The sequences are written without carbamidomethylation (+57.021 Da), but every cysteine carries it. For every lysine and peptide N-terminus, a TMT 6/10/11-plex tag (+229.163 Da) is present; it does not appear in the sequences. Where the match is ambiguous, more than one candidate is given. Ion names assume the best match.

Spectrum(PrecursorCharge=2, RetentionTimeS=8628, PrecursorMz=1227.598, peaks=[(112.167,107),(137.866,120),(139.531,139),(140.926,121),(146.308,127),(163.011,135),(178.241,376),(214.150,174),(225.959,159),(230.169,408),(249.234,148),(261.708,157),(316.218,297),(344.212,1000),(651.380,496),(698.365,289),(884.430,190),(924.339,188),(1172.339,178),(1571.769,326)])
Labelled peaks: 651.380 -> y5+ | 344.212 -> b1+ +N | 698.365 -> b4+ +PQE | 884.430 -> b6+ +AD | 316.218 -> a1+ | 230.169 -> tag ion
Putative peptide: NPQEADWNQQTFDYLLSR, tentative, 60%

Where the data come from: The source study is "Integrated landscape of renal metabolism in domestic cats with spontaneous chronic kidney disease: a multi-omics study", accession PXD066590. The analysed material came from Felis catus. The digest was prepared with trypsin. Tandem mass spectra were obtained on Orbitrap Fusion Lumos.